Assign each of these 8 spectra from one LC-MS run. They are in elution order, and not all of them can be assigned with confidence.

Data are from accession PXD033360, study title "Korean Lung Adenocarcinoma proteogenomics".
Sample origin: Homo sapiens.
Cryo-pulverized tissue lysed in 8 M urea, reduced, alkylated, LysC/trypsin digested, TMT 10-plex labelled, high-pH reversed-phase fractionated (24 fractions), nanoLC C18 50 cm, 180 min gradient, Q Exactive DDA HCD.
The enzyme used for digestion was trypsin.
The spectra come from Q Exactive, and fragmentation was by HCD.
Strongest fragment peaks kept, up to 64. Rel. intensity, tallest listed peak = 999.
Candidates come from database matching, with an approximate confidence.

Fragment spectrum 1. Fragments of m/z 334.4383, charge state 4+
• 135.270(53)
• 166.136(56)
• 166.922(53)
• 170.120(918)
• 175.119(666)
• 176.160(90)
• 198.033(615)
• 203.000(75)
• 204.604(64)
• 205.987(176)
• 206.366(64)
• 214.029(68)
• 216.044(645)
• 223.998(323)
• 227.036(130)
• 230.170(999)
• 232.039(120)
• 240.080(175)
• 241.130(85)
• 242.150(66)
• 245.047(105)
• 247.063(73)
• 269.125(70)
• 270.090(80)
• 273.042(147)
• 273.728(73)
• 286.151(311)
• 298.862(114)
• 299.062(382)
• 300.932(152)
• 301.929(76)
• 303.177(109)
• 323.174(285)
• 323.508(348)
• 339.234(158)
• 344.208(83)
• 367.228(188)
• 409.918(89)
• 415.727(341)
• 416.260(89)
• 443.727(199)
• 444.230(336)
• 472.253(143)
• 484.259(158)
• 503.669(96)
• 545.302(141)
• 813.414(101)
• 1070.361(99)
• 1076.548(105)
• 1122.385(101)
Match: [TMT6plex]-HHERELQR at M+1
Certainty: near certain
Modified residues: a TMT 6/10/11-plex tag on the N-terminus
Elemental formula: C53[13C]4H93N20[15N]O16
Theoretical neutral mass: 1332.7214 Da
Bond coverage: 6 of 7
Organism: Homo sapiens
Measured neutral mass: 1333.724 Da (M+1 peak)
Order taken from the database: E3-R4
Peak annotations:
230.170 → intact tag
175.119 → y1
323.508 → y7^3+ isotope
415.727 → y6^2+
286.151 → y2-17
323.174 → y7^3+
367.228 → b1
339.234 → a1
484.259 → y7^2+
545.302 → y4
303.177 → y2
813.414 → y6-17
416.260 → y3

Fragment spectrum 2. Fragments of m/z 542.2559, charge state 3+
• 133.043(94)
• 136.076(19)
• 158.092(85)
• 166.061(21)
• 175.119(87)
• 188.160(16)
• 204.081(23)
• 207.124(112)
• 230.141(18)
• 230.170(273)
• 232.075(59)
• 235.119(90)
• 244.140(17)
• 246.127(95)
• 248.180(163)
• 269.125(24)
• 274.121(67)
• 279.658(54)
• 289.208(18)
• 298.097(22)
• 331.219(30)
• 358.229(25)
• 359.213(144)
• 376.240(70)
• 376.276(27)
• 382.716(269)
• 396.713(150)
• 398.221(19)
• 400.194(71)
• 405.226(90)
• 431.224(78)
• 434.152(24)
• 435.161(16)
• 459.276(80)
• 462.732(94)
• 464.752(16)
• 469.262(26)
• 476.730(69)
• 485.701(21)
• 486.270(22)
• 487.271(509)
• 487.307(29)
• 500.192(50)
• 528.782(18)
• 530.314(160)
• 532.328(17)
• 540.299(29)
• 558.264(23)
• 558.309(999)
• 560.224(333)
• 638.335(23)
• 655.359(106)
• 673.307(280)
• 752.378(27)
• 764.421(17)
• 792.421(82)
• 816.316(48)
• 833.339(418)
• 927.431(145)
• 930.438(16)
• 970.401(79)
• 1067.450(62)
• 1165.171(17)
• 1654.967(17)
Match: [TMT6plex]-EQAPHC[Carbamidomethyl]IC[Carbamidomethyl]AN[Ammonia-loss]GR
Certainty: likely
Measured neutral mass: 1623.746 Da
Peak annotations:
558.309 → b3
487.271 → b2
833.339 → y7
560.224 → y5
673.307 → y6
230.170 → intact tag
530.314 → a3
396.713 → b5^2+
359.213 → b1
207.124 → internal-PH-28
655.359 → b4
246.127 → internal-C[Carbamidomethyl]I-28
133.043 → C(cam) immonium
235.119 → internal-PH
175.119 → y1
158.092 → y1-17
792.421 → b5
459.276 → a2
970.401 → y8
400.194 → y4
476.730 → b6^2+
274.121 → internal-C[Carbamidomethyl]I
1067.450 → y9
232.075 → internal-C[Carbamidomethyl]A
816.316 → y7-17
331.219 → a1
540.299 → b3-18
469.262 → b2-18
434.152 → internal-C[Carbamidomethyl]IC[Carbamidomethyl]
204.081 → internal-C[Carbamidomethyl]A-28
638.335 → b4-17
298.097 → internal-HC[Carbamidomethyl]
485.701 → y8^2+
764.421 → a5

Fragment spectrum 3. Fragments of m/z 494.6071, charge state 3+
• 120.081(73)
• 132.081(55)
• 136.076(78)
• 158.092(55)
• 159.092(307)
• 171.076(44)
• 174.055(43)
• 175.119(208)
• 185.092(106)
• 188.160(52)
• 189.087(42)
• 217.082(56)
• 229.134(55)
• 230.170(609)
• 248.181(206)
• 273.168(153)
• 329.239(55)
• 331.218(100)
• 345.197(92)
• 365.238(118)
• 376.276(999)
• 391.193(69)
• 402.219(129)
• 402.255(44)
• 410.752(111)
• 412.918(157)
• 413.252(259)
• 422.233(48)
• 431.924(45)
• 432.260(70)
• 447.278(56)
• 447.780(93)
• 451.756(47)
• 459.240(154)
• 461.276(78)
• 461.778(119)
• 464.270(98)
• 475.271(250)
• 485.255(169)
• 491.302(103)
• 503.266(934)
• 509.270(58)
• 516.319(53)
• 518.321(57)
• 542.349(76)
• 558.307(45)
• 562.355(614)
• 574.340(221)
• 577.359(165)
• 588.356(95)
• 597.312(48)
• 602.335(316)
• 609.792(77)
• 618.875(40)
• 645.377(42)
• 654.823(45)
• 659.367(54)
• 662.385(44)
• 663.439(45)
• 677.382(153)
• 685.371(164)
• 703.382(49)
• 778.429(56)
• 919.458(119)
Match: [TMT6plex]-DGTVTTDWK[TMT6plex] at M+1
Certainty: near certain
Modified residues: a TMT 6/10/11-plex tag on the N-terminus and a TMT 6/10/11-plex tag on K9
Elemental formula: C60[13C]8H107N13[15N]2O21
Theoretical neutral mass: 1479.7975 Da
Bond coverage: 8 of 8
Organism: Homo sapiens
Measured neutral mass: 1480.799 Da (M+1 peak)
Order taken from the database: none
Peak annotations:
376.276 → y1
503.266 → b3
562.355 → y2
230.170 → intact tag
602.335 → b4
159.092 → W immonium
475.271 → a3
574.340 → a4
485.255 → b3-18
685.371 → b5-18
273.168 → y2-17^2+
677.382 → y3
402.219 → b2
919.458 → b7
345.197 → b1
778.429 → y4
217.082 → internal-TD
659.367 → y3-18
703.382 → b5
189.087 → internal-TD-28

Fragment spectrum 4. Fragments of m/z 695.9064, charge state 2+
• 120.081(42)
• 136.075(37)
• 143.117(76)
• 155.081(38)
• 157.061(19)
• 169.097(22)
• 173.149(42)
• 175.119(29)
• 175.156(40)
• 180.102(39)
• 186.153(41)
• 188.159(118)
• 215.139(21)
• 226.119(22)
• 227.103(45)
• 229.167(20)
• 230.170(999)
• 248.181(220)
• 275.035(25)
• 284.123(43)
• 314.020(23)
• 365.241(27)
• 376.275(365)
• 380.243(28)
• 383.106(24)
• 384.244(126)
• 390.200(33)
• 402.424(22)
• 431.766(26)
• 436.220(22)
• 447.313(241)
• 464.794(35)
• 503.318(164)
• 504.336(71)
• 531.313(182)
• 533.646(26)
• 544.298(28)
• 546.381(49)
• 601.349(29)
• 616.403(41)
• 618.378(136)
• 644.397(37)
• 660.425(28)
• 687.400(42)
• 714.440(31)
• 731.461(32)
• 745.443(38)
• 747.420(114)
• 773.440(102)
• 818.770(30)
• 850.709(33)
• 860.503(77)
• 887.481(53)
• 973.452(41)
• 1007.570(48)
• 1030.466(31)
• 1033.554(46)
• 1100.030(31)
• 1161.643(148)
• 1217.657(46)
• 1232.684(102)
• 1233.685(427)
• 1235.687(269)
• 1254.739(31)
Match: [TMT6plex]-PGFLENQK[TMT6plex]
Certainty: near certain
Modified residues: a TMT 6/10/11-plex tag on the N-terminus and a TMT 6/10/11-plex tag on K8
Elemental formula: C58[13C]8H105N13[15N]2O17
Theoretical neutral mass: 1389.8022 Da
Bond coverage: 6 of 7
Organism: Homo sapiens
Measured neutral mass: 1389.798 Da
Order taken from the database: P1-G2
Peak annotations:
230.170 → intact tag
376.275 → y1
531.313 → b3
503.318 → a3
618.378 → y3
384.244 → b2
747.420 → y4
773.440 → b5
860.503 → y5
504.336 → y2
887.481 → b6
1007.570 → y6
120.081 → F immonium
687.400 → precursor-17^2+
616.403 → a4
745.443 → a5
644.397 → b4
390.200 → internal-FLE
601.349 → y3-17

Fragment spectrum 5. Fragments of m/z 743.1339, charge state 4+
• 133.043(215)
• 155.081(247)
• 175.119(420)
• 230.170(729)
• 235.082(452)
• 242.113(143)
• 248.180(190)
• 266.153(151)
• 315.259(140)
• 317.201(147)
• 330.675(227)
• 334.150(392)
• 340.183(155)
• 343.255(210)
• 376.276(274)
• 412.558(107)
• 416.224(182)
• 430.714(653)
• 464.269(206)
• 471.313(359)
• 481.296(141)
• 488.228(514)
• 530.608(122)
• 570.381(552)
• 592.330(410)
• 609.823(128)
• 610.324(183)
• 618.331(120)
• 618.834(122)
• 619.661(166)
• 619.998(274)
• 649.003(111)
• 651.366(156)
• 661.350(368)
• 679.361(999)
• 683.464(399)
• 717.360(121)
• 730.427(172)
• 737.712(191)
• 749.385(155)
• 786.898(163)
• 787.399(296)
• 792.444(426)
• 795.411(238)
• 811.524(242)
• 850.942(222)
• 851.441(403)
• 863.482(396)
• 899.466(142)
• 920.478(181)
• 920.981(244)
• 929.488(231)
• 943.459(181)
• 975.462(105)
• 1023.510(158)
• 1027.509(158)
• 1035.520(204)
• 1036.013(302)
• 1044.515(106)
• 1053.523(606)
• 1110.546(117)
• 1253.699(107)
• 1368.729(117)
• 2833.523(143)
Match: [TMT6plex]-SFQSLAC[Carbamidomethyl]SPGLPAADRLSYSGRPGSR at M+3
Certainty: very likely
Modified residues: a TMT 6/10/11-plex tag on the N-terminus and carbamidomethylation on C7
Elemental formula: C124[13C]4H205N38[15N]O40S
Theoretical neutral mass: 2965.5031 Da
Bond coverage: 12 of 25
Organism: Homo sapiens
Measured neutral mass: 2968.506 Da (M+3 peak)
Order taken from the database: P9-L11, P12-D15, R16-R22, P23-S25
Peak annotations:
679.361 → b4
230.170 → intact tag
792.444 → b5
175.119 → y1
592.330 → b3
863.482 → b6
661.350 → b4-18
787.399 → y15-17^2+ isotope
619.998 → y18^3+ isotope
920.981 → y18-17^2+ isotope
795.411 → y15^2+
133.043 → C(cam) immonium
464.269 → b2
610.324 → y11-17^2+ isotope
416.224 → y4
920.478 → y18-17^2+
619.661 → y18^3+
786.898 → y15-17^2+
1023.510 → b7
651.366 → a4
317.201 → b1
242.113 → internal-SPG
609.823 → y11-17^2+
530.608 → y15^3+
618.834 → y11^2+ isotope
618.331 → y11^2+
1110.546 → b8
412.558 → y11^3+

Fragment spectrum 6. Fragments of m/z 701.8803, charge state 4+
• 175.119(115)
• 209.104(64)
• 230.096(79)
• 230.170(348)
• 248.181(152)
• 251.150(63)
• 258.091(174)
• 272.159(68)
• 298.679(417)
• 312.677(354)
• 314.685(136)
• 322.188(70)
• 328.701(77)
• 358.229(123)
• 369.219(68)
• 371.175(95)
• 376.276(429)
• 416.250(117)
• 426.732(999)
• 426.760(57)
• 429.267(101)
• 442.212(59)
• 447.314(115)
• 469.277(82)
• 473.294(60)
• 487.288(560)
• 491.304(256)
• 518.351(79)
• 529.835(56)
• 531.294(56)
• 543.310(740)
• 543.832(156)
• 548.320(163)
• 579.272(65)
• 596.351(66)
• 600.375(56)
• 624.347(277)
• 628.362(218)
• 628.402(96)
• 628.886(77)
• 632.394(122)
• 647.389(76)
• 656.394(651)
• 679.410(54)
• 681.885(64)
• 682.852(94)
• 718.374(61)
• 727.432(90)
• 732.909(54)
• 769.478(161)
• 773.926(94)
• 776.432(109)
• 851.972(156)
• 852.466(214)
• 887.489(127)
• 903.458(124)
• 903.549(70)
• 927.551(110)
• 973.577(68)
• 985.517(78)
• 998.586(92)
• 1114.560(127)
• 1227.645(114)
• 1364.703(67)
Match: [TMT6plex]-QANILTGAPC[Carbamidomethyl]LAHLEEEVHDK[TMT6plex] at M+1
Certainty: very likely
Modified residues: a TMT 6/10/11-plex tag on the N-terminus, carbamidomethylation on C10 and a TMT 6/10/11-plex tag on K21
Elemental formula: C116[13C]8H201N31[15N]2O38S
Theoretical neutral mass: 2802.4740 Da
Bond coverage: 16 of 20
Organism: Homo sapiens
Measured neutral mass: 2803.492 Da (M+1 peak)
Order taken from the database: T6-G7, P9-L11
Peak annotations:
543.310 → b3
656.394 → b4
376.276 → y1
230.170 → intact tag
491.304 → y2
628.362 → y3
769.478 → b5
314.685 → y3^2+
1114.560 → y7
903.458 → y13^2+
358.229 → b1
1227.645 → y8
927.551 → b7
429.267 → b2
628.402 → a4
371.175 → internal-PC[Carbamidomethyl]L
682.852 → y9^2+
998.586 → b8
727.432 → y4
985.517 → y6
322.188 → internal-LAH
272.159 → internal-LTG
1364.703 → y9
579.272 → internal-PC[Carbamidomethyl]LAH
718.374 → y10^2+
473.294 → y2-18
442.212 → internal-APC[Carbamidomethyl]L

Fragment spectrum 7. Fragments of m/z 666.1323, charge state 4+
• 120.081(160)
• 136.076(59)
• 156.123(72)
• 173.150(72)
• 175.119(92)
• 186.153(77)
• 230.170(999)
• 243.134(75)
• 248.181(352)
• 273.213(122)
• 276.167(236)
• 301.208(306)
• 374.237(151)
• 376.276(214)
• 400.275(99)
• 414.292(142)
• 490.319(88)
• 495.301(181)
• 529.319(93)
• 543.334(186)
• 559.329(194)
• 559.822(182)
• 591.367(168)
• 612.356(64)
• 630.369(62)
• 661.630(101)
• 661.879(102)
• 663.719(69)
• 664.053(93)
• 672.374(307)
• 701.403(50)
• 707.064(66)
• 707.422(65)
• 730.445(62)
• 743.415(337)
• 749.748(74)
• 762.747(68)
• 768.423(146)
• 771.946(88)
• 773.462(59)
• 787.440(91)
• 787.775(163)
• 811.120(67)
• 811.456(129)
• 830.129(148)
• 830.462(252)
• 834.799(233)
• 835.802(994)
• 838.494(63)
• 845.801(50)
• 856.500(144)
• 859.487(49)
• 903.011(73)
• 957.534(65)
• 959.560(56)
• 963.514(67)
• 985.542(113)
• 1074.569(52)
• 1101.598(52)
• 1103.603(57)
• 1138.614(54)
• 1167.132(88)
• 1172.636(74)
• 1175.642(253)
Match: [TMT6plex]-ALEEALEAK[TMT6plex]EELERTNK[TMT6plex] at M+1
Certainty: near certain
Modified residues: a TMT 6/10/11-plex tag on the N-terminus, a TMT 6/10/11-plex tag on K9 and a TMT 6/10/11-plex tag on K17
Elemental formula: C107[13C]12H201N26[15N]3O38
Theoretical neutral mass: 2659.5001 Da
Bond coverage: 14 of 16
Organism: Homo sapiens
Measured neutral mass: 2660.500 Da (M+1 peak)
Order taken from the database: A8-K9, L12-E13
Peak annotations:
230.170 → intact tag
743.415 → b5
672.374 → b4
301.208 → b1
376.276 → y1
559.329 → y10^3+
543.334 → b3
559.822 → y7^2+
495.301 → y6^2+
591.367 → y3
787.775 → y16^3+ isotope
374.237 → y4^2+
856.500 → b6
414.292 → b2
273.213 → a1
985.542 → b7
661.879 → precursor-17^4+ isotope
661.630 → precursor-17^4+
664.053 → y13^3+ isotope
787.440 → y16^3+
490.319 → y2
771.946 → b10^2+
749.748 → y15^3+
903.011 → y11^2+
663.719 → y13^3+
707.422 → b9^2+
957.534 → b13^2+
838.494 → y10^2+
730.445 → y4-17
959.560 → y12^2+
859.487 → y5-17

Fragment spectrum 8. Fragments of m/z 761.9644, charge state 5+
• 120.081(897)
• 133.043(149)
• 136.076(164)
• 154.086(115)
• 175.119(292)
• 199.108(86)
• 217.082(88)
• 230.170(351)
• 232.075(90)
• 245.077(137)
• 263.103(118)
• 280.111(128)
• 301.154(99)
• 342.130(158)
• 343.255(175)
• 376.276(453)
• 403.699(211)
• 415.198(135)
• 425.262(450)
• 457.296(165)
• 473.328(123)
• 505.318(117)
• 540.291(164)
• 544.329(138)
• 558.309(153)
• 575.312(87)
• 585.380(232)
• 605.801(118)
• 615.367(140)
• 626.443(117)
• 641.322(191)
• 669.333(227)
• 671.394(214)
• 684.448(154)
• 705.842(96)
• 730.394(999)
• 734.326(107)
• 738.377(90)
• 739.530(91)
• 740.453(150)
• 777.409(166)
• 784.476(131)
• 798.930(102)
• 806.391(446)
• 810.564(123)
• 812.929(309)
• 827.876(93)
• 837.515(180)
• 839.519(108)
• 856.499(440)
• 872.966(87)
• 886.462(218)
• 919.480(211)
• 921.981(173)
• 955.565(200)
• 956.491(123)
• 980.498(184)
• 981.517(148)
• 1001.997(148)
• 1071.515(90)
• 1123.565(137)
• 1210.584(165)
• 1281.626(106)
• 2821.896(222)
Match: [TMT6plex]-LNGTDPEDVIRNAFAC[Carbamidomethyl]FDEEASGFIHEDHLR at M+2
Certainty: near certain
Modified residues: a TMT 6/10/11-plex tag on the N-terminus and carbamidomethylation on C16
Elemental formula: C162[13C]4H248N45[15N]O55S
Theoretical neutral mass: 3802.7848 Da
Bond coverage: 22 of 30
Organism: Homo sapiens
Measured neutral mass: 3804.786 Da (M+2 peak)
Order taken from the database: G3-T4, P6-E7, V9-N12, D18-E19, G23-F24, H29-L30
Peak annotations:
730.394 → b5
120.081 → F immonium
425.262 → y3
806.391 → y6
230.170 → intact tag
812.929 → b13^2+
175.119 → y1
669.333 → y5
886.462 → b14^2+
403.699 → y6^2+
919.480 → y7
641.322 → y11^2+
343.255 → b1
921.981 → b15^2+
777.409 → b12^2+
457.296 → b2
540.291 → y4
342.130 → internal-DPE
133.043 → C(cam) immonium
1001.997 → b16^2+
615.367 → b4
1123.565 → y9
245.077 → internal-ED
956.491 → b7
605.801 → y10^2+
263.103 → internal-FD
1281.626 → y11
705.842 → y12^2+
827.876 → y14^2+
1071.515 → b8
232.075 → internal-AC[Carbamidomethyl]
217.082 → internal-TD